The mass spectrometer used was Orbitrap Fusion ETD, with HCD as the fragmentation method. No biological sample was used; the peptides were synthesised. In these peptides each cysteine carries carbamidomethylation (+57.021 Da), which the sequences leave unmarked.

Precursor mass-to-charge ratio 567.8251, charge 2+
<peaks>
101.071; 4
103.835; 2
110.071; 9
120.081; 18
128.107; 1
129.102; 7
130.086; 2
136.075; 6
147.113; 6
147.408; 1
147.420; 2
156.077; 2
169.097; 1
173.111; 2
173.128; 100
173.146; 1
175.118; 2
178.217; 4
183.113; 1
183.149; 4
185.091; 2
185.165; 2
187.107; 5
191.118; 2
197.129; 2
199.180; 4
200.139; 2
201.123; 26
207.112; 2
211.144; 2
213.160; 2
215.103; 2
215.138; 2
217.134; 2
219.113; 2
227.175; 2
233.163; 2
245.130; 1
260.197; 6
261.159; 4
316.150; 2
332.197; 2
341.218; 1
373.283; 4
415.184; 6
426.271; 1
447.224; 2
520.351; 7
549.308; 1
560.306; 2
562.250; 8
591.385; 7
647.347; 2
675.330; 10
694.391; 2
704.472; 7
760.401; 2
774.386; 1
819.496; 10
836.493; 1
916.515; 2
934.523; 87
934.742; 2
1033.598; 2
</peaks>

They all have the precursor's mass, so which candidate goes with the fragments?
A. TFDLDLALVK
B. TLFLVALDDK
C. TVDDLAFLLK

Answer: C

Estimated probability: 99%
Peak labels:
* 147.113 = y(1)
* 260.197 = y(2)
* 373.283 = y(3)
* 520.351 = y(4)
* 591.385 = y(5)
* 704.472 = y(6)
* 819.496 = y(7)
* 934.523 = y(8)
* 1033.598 = y(9)
* 201.123 = b(2)
* 316.150 = b(3)
* 129.102 = y(1)-H2O
* 130.086 = y(1)-NH3
* 916.515 = y(8)-H2O
* 183.113 = b(2)-H2O
* 173.128 = a(2)
* 187.107 = VD-CO internal
* 191.118 = AF-CO internal
* 199.180 = LL-CO internal
* 215.103 = VD internal
* 219.113 = AF internal
* 227.175 = LL internal
* 233.163 = FL-CO internal
* 261.159 = FL internal
* 332.197 = LAF internal
* 415.184 = DDLA internal
* 447.224 = DLAF internal
* 120.081 = immonium F